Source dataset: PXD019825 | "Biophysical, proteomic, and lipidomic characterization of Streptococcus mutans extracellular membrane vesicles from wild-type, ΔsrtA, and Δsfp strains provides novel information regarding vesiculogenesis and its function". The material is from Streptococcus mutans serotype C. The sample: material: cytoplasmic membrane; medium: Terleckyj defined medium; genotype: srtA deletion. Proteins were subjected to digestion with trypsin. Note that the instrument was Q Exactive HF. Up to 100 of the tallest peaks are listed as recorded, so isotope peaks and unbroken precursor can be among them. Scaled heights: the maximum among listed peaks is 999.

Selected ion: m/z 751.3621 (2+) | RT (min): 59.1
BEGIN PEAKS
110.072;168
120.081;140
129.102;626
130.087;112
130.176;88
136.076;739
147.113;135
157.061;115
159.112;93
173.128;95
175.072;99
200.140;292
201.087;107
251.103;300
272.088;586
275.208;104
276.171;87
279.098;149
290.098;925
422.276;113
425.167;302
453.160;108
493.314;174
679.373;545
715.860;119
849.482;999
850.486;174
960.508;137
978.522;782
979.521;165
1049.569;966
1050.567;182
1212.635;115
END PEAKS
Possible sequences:
#1 SSDYAQ[Deamidated]GIADAFKK (0.99)
Elemental formula: C66H100N16O24 | Theoretical neutral mass: 1500.7096 Da | Error: +0.0 ppm | Explained intensity: 91% | Protein: ABC transporter substrate-binding protein (IGS65_000420, A0AAX1K2I9) | Protein positions: 189-202 | Precursor neutral mass: 1500.710 Da | Stretches of unproven order: G7-I8, A9-D10
Interpreted peaks: 120.081 (immonium F), 129.102 (y1-H2O), 130.087 (y1-NH3), 136.076 (immonium Y), 147.113 (y1), 157.061 (b2-H2O), 175.072 (b2), 201.087 (int(AQ[Deamidated])), 251.103 (int(DY-CO)), 272.088 (b3-H2O), 275.208 (y2), 276.171 (int(FK)), 279.098 (int(DY)), 290.098 (b3), 422.276 (y3), 425.167 (a4), 453.160 (b4), 493.314 (y4), 679.373 (y6), 849.482 (y8), 850.486 (y8 13C), 960.508 (y9-H2O), 978.522 (y9), 979.521 (y9 13C), 1049.569 (y10), 1050.567 (y10 13C), 1212.635 (y11)